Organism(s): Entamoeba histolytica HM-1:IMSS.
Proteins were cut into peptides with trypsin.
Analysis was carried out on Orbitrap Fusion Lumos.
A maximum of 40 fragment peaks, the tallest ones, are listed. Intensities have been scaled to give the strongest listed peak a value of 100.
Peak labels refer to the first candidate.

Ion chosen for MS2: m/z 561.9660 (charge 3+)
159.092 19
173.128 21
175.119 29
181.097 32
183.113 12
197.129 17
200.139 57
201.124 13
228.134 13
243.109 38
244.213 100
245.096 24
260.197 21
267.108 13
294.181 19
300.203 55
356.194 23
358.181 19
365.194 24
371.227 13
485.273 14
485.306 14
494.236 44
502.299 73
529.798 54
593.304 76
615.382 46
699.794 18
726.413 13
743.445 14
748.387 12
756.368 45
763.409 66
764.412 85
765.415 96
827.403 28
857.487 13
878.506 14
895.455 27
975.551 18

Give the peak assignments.
* 260.197 = y2
* 502.299 = y4
* 615.382 = y5
* 743.445 = y6
* 857.487 = y7
* 228.134 = b2
* 365.194 = b3
* 494.236 = b4
* 593.304 = b5
* 756.368 = b6
* 827.403 = b7
* 371.227 = y3-17
* 485.273 = y4-17
* 726.413 = y6-17
* 200.139 = a2
* 356.194 = int(NQI)

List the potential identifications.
{"NLHEVYANQINQLK": 0.99}

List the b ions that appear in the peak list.
b2, b3, b4, b5, b6 and b7.

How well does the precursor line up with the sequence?
The deviation from the calculated m/z of 561.9653 is +1.3 ppm.